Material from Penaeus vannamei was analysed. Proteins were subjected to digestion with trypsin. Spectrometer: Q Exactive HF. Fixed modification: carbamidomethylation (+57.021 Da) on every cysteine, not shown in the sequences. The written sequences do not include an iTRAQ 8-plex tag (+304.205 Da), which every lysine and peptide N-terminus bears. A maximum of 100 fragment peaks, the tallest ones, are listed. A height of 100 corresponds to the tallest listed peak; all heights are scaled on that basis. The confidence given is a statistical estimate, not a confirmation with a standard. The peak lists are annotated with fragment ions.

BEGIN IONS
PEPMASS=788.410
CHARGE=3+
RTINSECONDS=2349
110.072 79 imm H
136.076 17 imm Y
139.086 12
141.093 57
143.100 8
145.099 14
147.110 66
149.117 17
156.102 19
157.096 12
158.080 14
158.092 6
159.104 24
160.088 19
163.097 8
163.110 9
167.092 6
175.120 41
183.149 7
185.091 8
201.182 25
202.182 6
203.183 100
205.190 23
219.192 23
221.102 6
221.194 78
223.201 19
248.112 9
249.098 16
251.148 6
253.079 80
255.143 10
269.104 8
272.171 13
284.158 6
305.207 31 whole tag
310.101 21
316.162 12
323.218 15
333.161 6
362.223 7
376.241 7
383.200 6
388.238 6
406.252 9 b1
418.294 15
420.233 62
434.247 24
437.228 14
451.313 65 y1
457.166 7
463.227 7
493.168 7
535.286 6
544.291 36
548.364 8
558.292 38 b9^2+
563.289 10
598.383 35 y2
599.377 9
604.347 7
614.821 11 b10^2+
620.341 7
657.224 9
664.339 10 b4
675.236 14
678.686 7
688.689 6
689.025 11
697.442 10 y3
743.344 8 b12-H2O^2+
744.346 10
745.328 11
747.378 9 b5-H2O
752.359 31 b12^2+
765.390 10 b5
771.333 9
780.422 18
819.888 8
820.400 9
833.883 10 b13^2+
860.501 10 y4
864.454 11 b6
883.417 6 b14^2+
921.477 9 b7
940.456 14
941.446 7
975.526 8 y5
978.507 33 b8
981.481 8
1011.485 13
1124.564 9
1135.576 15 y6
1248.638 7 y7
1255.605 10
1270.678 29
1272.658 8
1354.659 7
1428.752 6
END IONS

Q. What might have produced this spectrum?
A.
- TSGNTVGGHLCDYVFK	0.99